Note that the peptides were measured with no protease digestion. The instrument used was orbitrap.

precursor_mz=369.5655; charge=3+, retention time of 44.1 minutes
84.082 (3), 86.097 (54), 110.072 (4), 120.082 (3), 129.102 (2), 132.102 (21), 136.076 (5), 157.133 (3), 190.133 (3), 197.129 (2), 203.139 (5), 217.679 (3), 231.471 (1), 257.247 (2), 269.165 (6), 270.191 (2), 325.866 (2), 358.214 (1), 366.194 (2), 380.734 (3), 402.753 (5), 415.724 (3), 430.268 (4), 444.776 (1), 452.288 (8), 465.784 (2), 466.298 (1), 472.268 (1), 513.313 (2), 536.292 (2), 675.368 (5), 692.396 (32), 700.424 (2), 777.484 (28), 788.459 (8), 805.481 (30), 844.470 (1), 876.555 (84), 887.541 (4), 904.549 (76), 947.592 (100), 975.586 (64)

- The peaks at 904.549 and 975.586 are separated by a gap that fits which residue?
  The peaks are 71.037 apart, matching alanine (A) with residue mass 71.037.

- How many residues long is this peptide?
  The peptide is 9 residues long.

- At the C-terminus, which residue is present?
  Leucine or isoleucine (L/I)

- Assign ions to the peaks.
  132.102 → y1 +I
203.139 → y2 +A
270.191 → b2 +RL
536.292 → b4 +HE
692.396 → b5 +R
805.481 → b6 +L
904.549 → b7 +V
975.586 → b8 +A
675.368 → b5-NH3
788.459 → b6-NH3
777.484 → a6
876.555 → a7
947.592 → a8
86.097 → imm(L/I)
110.072 → imm(H)

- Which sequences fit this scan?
  1. RLHERLVAI, confident

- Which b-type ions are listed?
  b2, b4, b5, b6, b7 and b8.

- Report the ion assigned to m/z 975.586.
  Peak at m/z 975.586, assigned b8: the first 8 residues (RLHERLVA), charge 1+.

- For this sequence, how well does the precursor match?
  The calculated m/z is 369.5646, so the error is +2.4 ppm.

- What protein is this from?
  Plectin (PLEC, Q15149), residues 613 to 621.